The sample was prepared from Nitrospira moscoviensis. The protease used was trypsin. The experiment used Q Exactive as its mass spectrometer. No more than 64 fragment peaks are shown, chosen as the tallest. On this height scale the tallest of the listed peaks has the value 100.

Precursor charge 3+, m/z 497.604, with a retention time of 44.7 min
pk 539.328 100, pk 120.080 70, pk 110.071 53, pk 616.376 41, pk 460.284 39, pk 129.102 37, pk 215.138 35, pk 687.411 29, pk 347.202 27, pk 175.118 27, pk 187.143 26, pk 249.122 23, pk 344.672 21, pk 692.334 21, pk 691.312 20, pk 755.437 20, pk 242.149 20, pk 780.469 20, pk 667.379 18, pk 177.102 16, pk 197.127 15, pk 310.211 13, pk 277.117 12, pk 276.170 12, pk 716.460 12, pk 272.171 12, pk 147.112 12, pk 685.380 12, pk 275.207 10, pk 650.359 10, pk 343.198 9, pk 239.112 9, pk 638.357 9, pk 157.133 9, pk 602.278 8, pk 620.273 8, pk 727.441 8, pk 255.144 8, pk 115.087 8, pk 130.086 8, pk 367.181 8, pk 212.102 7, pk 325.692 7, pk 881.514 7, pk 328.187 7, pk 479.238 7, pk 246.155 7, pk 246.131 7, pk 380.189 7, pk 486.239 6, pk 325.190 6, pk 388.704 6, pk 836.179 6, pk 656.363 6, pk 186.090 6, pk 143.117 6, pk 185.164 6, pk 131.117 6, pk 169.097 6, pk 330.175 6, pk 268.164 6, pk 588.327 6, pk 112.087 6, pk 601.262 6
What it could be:
1. [-17.0265]-QKHGADAIAGVITAR	secure, 99%
Modified residues: cyclisation to pyroglutamate on the N-terminus; Chemical formula: C64H107N21O20; Calculated mass: 1489.8001 Da; Backbone bonds with an ion: 8 of 14; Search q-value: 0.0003; Protein match: Putative NADH-quinone oxidoreductase, subunit G (NITMOv2_0163, A0A0K2G6N0); Precursor neutral mass: 1489.790 Da
Ions assigned: 110.071: immonium H | 112.087: immonium R-NH3 | 175.118: y1 | 242.149: internal-IAG | 246.155: y2 | 330.175: y3-NH3 | 347.202: y3 | 460.284: y4 | 616.376: y6 | 620.273: b6 | 687.411: y7 | 691.312: b7